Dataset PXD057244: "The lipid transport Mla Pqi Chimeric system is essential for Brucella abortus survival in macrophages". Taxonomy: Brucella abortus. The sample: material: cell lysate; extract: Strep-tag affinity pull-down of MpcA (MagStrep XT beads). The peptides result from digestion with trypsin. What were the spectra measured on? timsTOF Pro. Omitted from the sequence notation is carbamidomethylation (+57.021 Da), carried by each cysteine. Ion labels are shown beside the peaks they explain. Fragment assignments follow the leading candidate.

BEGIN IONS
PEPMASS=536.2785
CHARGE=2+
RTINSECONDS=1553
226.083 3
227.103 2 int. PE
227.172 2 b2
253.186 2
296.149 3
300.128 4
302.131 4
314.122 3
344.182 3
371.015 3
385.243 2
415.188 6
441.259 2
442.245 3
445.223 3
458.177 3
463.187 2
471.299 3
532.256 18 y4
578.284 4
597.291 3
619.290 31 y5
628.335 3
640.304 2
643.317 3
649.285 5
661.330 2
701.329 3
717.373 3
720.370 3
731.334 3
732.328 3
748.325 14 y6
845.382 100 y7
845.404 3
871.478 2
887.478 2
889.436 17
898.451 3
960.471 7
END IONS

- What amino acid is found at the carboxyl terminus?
  Residue: arginine (R).

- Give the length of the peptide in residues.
  9 residues long.

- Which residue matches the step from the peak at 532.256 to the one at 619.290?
  The match is serine (S): gap 87.034, residue mass 87.032.

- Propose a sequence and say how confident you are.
  LLPESPMER 99%

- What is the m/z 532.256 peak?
  The peak at m/z 532.256 is the ion y4, which here means the last 4 residues (PMER), charge 1+.

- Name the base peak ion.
  That's y7 at m/z 845.382, in other words the last 7 residues (PESPMER), charge 1+.

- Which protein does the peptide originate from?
  Glutathione S-transferase family protein (BruAb2_0984, Q576S1), residues 84 to 92.

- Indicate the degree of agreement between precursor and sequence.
  m/z (calc) = 536.2788; error = -0.5 ppm.